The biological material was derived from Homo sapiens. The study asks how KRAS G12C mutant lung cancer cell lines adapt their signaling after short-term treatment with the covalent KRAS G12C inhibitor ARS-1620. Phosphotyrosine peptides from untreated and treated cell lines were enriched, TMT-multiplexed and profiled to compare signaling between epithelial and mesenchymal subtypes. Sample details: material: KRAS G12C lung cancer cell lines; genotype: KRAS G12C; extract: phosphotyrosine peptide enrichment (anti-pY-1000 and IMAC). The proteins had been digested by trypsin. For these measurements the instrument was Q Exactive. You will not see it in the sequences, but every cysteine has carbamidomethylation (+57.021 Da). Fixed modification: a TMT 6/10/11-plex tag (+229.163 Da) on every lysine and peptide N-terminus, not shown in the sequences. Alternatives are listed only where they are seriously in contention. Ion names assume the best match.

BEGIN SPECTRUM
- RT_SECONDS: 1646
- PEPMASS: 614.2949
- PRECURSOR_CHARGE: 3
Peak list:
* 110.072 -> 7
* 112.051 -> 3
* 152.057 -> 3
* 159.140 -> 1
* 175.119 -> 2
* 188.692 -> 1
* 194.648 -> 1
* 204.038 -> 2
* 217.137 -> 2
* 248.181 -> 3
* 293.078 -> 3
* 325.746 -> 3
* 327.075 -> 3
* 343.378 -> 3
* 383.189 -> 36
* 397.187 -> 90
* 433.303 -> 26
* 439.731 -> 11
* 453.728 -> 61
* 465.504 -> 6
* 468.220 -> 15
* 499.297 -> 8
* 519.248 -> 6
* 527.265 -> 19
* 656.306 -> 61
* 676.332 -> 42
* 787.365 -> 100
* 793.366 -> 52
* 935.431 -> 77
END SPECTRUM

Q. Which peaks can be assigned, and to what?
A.
- y(2)+ +GK, 433.303
- y(3)+ +Y[Phospho], 676.332
- y(5)+ +MQ, 935.431
- y(5)++, 468.220
- b(2)+ +CH, 527.265
- b(3)+ +E, 656.306
- b(4)+ +H, 793.366
- b(4)++, 397.187
- b(5)++ +L, 453.728
- b(6)++ +M, 519.248
- y(4)-NH3+, 787.365
- imm(H), 110.072

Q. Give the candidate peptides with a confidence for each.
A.
- CHEHLMQY[Phospho]GK - 0.99

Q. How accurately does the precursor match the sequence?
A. The computed m/z is 614.2928; the error is therefore +3.3 ppm.

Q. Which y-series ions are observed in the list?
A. y2, y3 and y5.